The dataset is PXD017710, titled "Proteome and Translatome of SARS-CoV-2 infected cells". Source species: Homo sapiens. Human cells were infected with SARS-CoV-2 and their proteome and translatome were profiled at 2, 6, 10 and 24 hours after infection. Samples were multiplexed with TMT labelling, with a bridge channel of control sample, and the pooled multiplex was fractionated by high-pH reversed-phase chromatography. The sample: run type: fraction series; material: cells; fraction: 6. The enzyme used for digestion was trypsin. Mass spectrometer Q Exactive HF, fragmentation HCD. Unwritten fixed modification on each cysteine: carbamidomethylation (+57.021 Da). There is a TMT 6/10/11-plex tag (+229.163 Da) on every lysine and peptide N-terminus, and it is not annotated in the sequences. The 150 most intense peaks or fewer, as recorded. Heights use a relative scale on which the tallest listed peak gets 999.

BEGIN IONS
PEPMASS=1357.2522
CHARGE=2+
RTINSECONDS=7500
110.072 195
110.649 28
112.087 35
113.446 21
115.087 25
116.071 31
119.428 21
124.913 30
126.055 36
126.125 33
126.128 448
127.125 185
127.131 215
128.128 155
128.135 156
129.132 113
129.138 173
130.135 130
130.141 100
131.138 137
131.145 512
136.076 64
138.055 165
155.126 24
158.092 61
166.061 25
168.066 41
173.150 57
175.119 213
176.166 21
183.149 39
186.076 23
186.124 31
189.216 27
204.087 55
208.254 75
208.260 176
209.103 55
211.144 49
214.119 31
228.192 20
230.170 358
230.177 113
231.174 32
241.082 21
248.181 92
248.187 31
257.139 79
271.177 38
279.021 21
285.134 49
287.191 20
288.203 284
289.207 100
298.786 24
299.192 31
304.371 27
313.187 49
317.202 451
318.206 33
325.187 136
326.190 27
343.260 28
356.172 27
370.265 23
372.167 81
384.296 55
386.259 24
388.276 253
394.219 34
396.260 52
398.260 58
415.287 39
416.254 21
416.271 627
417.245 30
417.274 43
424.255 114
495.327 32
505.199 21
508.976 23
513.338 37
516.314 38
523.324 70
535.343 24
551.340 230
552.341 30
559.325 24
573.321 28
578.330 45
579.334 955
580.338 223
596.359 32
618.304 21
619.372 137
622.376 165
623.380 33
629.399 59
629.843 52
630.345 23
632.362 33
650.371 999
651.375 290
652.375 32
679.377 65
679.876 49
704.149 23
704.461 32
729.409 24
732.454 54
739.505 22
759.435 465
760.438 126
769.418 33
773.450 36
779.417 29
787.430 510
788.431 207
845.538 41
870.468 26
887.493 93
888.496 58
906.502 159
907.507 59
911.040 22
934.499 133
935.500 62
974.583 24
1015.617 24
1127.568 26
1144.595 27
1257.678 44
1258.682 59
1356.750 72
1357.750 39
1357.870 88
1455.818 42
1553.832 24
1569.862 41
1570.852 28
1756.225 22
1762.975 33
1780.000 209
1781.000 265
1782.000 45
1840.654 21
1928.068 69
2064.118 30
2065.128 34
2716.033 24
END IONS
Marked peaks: y1 (175.119); y2 (288.203); y3 (417.245); y4 (516.314); y5 (629.399); y7 (773.450); y8 (887.493); y10 (1144.595); y11 (1257.678); y13 (1455.818); y14 (1569.862); y16 (1780.000); y18 (2064.118); b1 (317.202); b2 (416.271); b3 (579.334); b4 (650.371); b5 (787.430); b6 (934.499); b9 (1258.682); y1-NH3 (158.092); y2-NH3 (271.177); y8-NH3 (870.468); y10-NH3 (1127.568); y16-NH3 (1762.975); b2-H2O (398.260); b4-H2O (632.362); b5-H2O (769.418); a2 (388.276); a3 (551.340); a4 (622.376); a5 (759.435); a6 (906.502); internal PI-CO (183.149); internal NV-CO (186.124); internal AH (209.103); internal PI (211.144); internal NV (214.119); internal HF-CO (257.139); internal HF (285.134); internal NVV (313.187); internal PIN (325.187); internal AHF (356.172); internal YAH (372.167); internal PINV (424.255); internal PINVV (523.324); immonium H (110.072); immonium R-NH3 (112.087); immonium Y (136.076); whole tag (230.170); reporter (126.125); reporter (126.128); reporter (127.125); reporter (127.131); reporter (128.128); reporter (128.135); reporter (129.132); reporter (129.138); reporter (130.135); reporter (130.141); reporter (131.138); reporter (131.145); whole tag isotope (231.174); y2 isotope (289.207); b1 isotope (318.206); internal PIN isotope (326.190); b2 isotope (417.274); a3 isotope (552.341); b3 isotope (580.338); a4 isotope (623.380); b4 isotope (651.375); b4 2nd isotope (652.375); a5 isotope (760.438); b5 isotope (788.431); y8 isotope (888.496); a6 isotope (907.507); b6 isotope (935.500); y16 isotope (1781.000); y16 2nd isotope (1782.000); y18 isotope (2065.128)
Top candidate: SVYAHFPINVVIQENGSLVEIR (prob. 0.99)
Theoretical neutral mass: 2712.4802 Da | Error: +3.6 ppm | Explained intensity: 81% | From protein: Large ribosomal subunit protein uL6 (RPL9, P32969) | Position in protein: 94-115 | Species: Homo sapiens | Residues the ladder does not order: P7-I8, Q13-E14, G16-S17